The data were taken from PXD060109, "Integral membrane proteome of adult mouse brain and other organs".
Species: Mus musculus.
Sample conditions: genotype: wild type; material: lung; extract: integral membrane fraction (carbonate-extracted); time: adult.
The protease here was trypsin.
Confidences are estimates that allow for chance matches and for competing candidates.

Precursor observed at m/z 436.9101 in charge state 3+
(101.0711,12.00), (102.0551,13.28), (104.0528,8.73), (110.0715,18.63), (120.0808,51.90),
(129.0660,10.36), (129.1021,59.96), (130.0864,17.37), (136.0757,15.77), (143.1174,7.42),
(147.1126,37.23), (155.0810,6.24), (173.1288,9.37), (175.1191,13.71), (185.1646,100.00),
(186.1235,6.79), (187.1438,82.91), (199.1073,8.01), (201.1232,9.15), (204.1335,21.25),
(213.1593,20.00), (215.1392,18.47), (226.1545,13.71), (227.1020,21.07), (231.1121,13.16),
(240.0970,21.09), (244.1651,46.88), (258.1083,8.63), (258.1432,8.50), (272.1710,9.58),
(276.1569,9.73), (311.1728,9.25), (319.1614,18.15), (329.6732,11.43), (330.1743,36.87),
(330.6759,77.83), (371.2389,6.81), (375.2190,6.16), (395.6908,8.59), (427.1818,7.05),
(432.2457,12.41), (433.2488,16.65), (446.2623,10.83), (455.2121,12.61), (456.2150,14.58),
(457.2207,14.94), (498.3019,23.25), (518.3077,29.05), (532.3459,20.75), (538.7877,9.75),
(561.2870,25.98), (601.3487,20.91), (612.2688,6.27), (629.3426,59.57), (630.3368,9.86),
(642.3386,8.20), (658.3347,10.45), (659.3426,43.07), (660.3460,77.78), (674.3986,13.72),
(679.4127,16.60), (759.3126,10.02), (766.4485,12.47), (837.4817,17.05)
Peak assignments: [(101.0711, "imm. Q"), (102.0551, "imm. E"), (120.0808, "imm. F"), (129.1021, "y1-H2O"), (130.0864, "y1-NH3"), (147.1126, "y1"), (187.1438, "a2"), (215.1392, "b2"), (455.2121, "b4-NH3"), (532.3459, "y4"), (538.7877, "y9-H2O++"), (679.4127, "y5"), (766.4485, "y6"), (837.4817, "y7")]
Top hit: TIEQASFSK(cam)LK (70%)
Precursor neutral mass: 1307.708 Da